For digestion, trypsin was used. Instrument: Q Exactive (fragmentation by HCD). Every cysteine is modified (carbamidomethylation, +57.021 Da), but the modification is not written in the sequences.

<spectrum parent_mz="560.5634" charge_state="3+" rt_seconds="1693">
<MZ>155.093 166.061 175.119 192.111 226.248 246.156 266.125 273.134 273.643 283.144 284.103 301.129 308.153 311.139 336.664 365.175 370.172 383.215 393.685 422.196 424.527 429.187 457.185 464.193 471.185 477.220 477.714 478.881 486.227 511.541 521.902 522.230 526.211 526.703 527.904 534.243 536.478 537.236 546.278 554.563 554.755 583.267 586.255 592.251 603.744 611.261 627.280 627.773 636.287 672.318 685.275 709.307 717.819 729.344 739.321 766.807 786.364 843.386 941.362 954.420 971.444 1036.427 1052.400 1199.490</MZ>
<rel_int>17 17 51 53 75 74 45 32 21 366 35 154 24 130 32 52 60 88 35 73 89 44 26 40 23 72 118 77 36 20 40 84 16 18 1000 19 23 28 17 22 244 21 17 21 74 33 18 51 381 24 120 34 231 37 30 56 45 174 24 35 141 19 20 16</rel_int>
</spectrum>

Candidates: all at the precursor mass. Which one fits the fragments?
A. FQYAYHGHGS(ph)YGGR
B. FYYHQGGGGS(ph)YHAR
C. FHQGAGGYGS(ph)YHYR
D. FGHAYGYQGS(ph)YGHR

B
Matched b and y ions per candidate: 2 for A, 14 for B, 2 for C and 2 for D.

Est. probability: 99%
What each peak is: y1 = 175.119, y3 2+ = 192.111, y2 = 246.156, internal-HQ = 266.125, internal-YH-CO = 273.134, y4 2+ = 273.643, a2 = 283.144, internal-YH = 301.129, y5-H3PO4 2+ = 308.153, b2 = 311.139, y6-H3PO4 2+ = 336.664, y7-H3PO4 2+ = 365.175, y3 = 383.215, y8-H3PO4 2+ = 393.685, y9-H3PO4 2+ = 422.196, internal-YHQ = 429.187, y12 3+ = 457.185, internal-YYH = 464.193, y9 2+ = 471.185, y10-H3PO4 2+ = 486.227, y13 3+ = 511.541, y10-H2O 2+ = 526.211, y10-NH3 2+ = 526.703, precursor-H3PO4 3+ = 527.904, y4 = 546.278, precursor-H2O 3+ = 554.563, y11-H3PO4 2+ = 554.755, a4 = 583.267, internal-YYHQ = 592.251, y11 2+ = 603.744, b4 = 611.261, y12-H3PO4 2+ = 636.287, y6-H3PO4 = 672.318, y12 2+ = 685.275, y13-H3PO4 2+ = 717.819, y7-H3PO4 = 729.344, b5 = 739.321, y13 2+ = 766.807, y8-H3PO4 = 786.364, y9-H3PO4 = 843.386, y9 = 941.362, y10-H3PO4 = 971.444, b10-H3PO4 = 1036.427, y10-NH3 = 1052.400, b11-H3PO4 = 1199.490